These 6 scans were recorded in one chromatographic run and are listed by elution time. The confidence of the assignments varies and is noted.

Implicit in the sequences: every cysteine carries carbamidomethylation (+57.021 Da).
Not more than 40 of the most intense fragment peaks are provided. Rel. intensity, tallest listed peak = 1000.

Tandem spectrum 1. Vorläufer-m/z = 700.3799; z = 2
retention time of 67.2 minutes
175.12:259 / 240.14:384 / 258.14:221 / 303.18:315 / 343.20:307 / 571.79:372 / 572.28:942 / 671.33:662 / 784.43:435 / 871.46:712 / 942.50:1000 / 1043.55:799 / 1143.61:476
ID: KEVTASLVGPDAGR (near certain)
Error: -1.0 ppm
Order not fixed by the main ion series: K1-E2, G9-D11, A12-G13
Peak assignments: 175.12 (y(1)), 240.14 (b(2)-H2O), 258.14 (b(2)), 303.18 (y(3)), 572.28 (y(6)), 671.33 (y(7)), 784.43 (y(8)), 871.46 (y(9)), 942.50 (y(10)), 1043.55 (y(11))

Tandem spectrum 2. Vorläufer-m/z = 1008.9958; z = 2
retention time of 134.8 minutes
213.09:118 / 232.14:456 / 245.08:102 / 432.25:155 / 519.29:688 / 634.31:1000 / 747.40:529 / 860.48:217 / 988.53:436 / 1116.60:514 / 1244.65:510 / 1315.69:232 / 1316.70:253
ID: ETLDENAQQQLIDSSIGR (near certain)
Error: +0.5 ppm
Order not fixed by the main ion series: E1-N6, S15-I16, G17-R18
Peak assignments: 213.09 (b(2)-H2O), 232.14 (y(2)), 245.08 (internal DE), 432.25 (y(4)), 519.29 (y(5)), 634.31 (y(6)), 747.40 (y(7)), 860.48 (y(8)), 988.53 (y(9)), 1116.60 (y(10)), 1244.65 (y(11)), 1315.69 (y(12)), 1316.70 (y(12) 13C)

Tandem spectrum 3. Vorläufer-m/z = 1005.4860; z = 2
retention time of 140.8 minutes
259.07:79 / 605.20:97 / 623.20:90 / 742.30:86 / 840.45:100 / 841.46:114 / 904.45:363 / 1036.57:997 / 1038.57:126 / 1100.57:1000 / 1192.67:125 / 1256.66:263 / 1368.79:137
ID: EM[Oxidation]YNSLGVPVP[Oxidation]GMVESIR (long shot); or EM[Oxidation]YNSLGVPVPGM[Oxidation]VESIR (long shot)
These differ only in where the modification sits.
Peak assignments for the leading candidate: 259.07 (b(2)-H2O), 623.20 (b(5)-H2O), 904.45 (y(8)), 1100.57 (y(10)), 1256.66 (y(12))

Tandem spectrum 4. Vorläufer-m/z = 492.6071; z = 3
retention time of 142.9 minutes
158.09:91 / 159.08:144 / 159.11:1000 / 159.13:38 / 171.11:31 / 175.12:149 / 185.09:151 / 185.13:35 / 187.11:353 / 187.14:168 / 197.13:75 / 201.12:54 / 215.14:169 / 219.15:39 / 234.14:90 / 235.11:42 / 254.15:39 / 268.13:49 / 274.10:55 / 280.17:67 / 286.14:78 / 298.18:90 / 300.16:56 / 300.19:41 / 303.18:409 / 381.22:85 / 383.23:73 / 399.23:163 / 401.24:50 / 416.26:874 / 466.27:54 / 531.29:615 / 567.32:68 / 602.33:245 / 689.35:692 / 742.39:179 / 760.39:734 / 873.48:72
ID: SVLTTTIASADLGGR[Methyl] (likely)
Peak assignments: 159.08 (internal AS), 159.11 (a(2)), 171.11 (internal LG), 185.13 (internal IA), 187.11 (b(2)), 187.14 (internal LT-CO), 197.13 (internal LT-H2O), 215.14 (internal LT), 274.10 (internal SAD), 300.19 (b(3)), 303.18 (y(3)), 383.23 (b(4)-H2O), 399.23 (y(4)-NH3), 401.24 (b(4)), 416.26 (y(4)), 531.29 (y(5)), 602.33 (y(6)), 689.35 (y(7)), 742.39 (y(8)-H2O), 760.39 (y(8)), 873.48 (y(9))

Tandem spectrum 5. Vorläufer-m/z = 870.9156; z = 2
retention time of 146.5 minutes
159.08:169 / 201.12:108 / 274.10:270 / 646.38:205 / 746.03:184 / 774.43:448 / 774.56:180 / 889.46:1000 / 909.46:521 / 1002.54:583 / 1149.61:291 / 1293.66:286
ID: SADSSGSFIDGAGLESLK (very likely)
Error: -2.7 ppm
Order not fixed by the main ion series: S1-A2, G6-S7, G11-A12, G13-K18
Peak assignments: 159.08 (b(2)), 201.12 (internal SL), 274.10 (b(3)), 646.38 (y(6)), 774.43 (y(8)), 889.46 (y(9)), 1002.54 (y(10)), 1149.61 (y(11)), 1293.66 (y(13))

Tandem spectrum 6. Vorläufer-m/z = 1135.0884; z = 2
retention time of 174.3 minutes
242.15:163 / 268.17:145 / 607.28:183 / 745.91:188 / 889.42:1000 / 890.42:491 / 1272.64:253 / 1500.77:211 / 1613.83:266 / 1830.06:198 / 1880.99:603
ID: QLM[Oxidation]PAVILN[Deamidated]GVQVPANPYDGR (very likely)
Error: +2.2 ppm
Order not fixed by the main ion series: Q1-L2, P4-V6, L8-N9, G10-V13, P14-N16, P17-R21
Peak assignments: 242.15 (b(2)), 268.17 (internal PAV), 607.28 (y(5)), 889.42 (y(8)), 1272.64 (y(12)), 1500.77 (y(14)), 1613.83 (y(15)), 1880.99 (y(18))

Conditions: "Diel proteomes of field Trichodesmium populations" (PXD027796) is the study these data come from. The sample: organism: Trichodesmium; material: colonies of mixed morphology; setting: open ocean surface, subtropical Atlantic; extract: SDS protein extract, tryptic digest. The protease used was trypsin. Recorded on Q Exactive HF.